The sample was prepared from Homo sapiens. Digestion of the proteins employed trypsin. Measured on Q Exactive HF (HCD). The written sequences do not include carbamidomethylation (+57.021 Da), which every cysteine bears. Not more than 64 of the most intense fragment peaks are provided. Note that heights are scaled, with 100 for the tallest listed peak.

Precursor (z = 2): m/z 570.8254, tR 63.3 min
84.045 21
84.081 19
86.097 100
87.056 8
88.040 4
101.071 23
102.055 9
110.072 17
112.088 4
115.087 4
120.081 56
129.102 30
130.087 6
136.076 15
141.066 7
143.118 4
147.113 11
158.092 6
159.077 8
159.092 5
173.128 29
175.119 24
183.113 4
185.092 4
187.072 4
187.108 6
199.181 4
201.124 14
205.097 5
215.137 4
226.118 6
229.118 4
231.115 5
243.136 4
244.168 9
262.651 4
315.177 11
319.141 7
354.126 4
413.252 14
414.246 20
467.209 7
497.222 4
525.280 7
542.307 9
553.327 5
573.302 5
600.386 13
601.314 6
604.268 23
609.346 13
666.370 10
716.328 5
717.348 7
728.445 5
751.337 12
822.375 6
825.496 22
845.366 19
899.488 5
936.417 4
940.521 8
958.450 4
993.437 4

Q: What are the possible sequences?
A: TVDPQGALAIR
Match probability: 99%

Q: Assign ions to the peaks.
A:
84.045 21 imm Q-17
84.081 19 ?
86.097 100 imm L/I
87.056 8 ?
88.040 4 imm D
101.071 23 imm Q
102.055 9 ?
110.072 17 ?
112.088 4 imm R-17
115.087 4 ?
120.081 56 ?
129.102 30 ?
130.087 6 ?
136.076 15 ?
141.066 7 ?
143.118 4 ?
147.113 11 ?
158.092 6 y1-17
159.077 8 ?
159.092 5 ?
173.128 29 a2
175.119 24 y1
183.113 4 b2-18
185.092 4 ?
187.072 4 ?
187.108 6 ?
199.181 4 ?
201.124 14 b2
205.097 5 ?
215.137 4 ?
226.118 6 ?
229.118 4 ?
231.115 5 ?
243.136 4 ?
244.168 9 ?
262.651 4 ?
315.177 11 ?
319.141 7 ?
354.126 4 ?
413.252 14 y8^2+
414.246 20 ?
467.209 7 ?
497.222 4 ?
525.280 7 ?
542.307 9 ?
553.327 5 ?
573.302 5 ?
600.386 13 y6
601.314 6 ?
604.268 23 ?
609.346 13 ?
666.370 10 ?
716.328 5 ?
717.348 7 ?
728.445 5 y7
751.337 12 ?
822.375 6 ?
825.496 22 y8
845.366 19 ?
899.488 5 ?
936.417 4 ?
940.521 8 y9
958.450 4 ?
993.437 4 ?

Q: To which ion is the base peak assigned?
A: m/z 86.097: imm L/I, the immonium ion of leucine or isoleucine.

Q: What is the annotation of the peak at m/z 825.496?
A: The peak at m/z 825.496 comes from y8, that is, the last 8 residues (PQGALAIR), charge 1+.

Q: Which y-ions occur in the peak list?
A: y1, y6, y7, y8 and y9.

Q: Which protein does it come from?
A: Importin-9 (IPO9, Q96P70), residues 64 to 74.